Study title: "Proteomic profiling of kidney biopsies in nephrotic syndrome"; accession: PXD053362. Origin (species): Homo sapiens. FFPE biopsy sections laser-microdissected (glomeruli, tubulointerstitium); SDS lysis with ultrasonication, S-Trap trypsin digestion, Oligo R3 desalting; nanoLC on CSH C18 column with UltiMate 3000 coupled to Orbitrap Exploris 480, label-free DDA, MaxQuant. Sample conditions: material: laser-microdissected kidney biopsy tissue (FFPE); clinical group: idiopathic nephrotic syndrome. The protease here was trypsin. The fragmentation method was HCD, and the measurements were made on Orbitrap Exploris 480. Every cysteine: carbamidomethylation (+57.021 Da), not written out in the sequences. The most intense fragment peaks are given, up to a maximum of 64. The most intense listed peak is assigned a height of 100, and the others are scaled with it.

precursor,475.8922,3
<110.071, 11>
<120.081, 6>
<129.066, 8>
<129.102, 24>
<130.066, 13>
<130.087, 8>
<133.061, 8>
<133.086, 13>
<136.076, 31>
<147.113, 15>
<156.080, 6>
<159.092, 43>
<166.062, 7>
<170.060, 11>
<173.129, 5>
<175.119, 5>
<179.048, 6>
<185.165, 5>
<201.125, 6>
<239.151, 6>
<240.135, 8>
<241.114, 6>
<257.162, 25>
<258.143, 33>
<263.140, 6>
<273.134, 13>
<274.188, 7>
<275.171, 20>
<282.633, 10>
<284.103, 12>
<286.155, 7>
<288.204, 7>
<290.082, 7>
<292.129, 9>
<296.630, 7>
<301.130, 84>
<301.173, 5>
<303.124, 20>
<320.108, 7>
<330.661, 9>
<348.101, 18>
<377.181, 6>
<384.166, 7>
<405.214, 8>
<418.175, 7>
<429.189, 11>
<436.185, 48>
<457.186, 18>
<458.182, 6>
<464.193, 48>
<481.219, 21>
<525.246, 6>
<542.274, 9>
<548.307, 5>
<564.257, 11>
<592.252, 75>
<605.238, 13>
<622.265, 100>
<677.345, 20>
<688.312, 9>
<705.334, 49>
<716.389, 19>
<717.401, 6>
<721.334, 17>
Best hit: YHYQLVWCQ(deam)K [strong]
PTMs: deamidation on Q9; Calculated mass: 1424.6547 Da; Mass error: +0.0 ppm; Bond coverage: 7 of 9; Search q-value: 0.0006; Source protein: Beta-galactosidase (lacZ, P00722); Position in protein: 1015-1024; Species: Escherichia coli; Precursor neutral mass: 1424.655 Da; Order taken from the database: Y1-H2, C8-Q9
Matched peaks: y1 at 147.113, y3 at 436.185, y4 at 622.265, y5 at 721.334, b2 at 301.130, b3 at 464.193, b4 at 592.252, b4++ at 296.630, b5 at 705.334, y1-H2O at 129.102, y1-NH3 at 130.087, y2-H2O at 258.143, y2-NH3++ at 130.066, y3-H2O at 418.175, y4-NH3 at 605.238, y4-NH3++ at 303.124, b5-NH3 at 688.312, a2 at 273.134, a4 at 564.257, a5 at 677.345, VW internal at 286.155, CQ(deam) internal at 290.082, YQ internal at 292.129, YQL internal at 405.214, HYQ internal at 429.189, HYQL internal at 542.274, immonium H at 110.071, immonium Y at 136.076, immonium W at 159.092